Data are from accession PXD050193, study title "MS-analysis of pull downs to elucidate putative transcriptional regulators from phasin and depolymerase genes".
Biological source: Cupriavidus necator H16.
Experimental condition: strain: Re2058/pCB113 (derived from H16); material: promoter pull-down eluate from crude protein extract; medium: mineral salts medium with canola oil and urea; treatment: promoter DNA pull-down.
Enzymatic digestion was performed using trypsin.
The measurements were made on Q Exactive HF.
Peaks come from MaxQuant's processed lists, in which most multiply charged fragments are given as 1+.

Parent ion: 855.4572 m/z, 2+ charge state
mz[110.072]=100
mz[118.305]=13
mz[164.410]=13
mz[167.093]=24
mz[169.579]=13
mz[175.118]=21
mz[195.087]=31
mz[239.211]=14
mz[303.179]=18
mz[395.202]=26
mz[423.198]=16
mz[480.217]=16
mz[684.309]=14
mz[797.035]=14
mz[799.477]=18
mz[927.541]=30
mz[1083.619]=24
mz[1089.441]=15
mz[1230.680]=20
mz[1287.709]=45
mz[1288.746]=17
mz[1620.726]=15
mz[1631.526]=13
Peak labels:
110.072 immonium H
167.093 GH-CO internal
175.118 y1
195.087 GH internal
303.179 y3
395.202 a4
423.198 b4
480.217 b5
684.309 b7
799.477 y8
927.541 y10
1083.619 y12
1230.680 y13
1287.709 y14
Sequence: DLGHGFGVGAGLNLVGAR - 90%
Theoretical neutral mass: 1708.9009 Da; Precursor mass error: -0.6 ppm; Cleavages seen: 8 of 17; Observed mass: 1708.900 Da; Residues the ladder does not order: D1-H4, G9-A10, G11-V15, G16-A17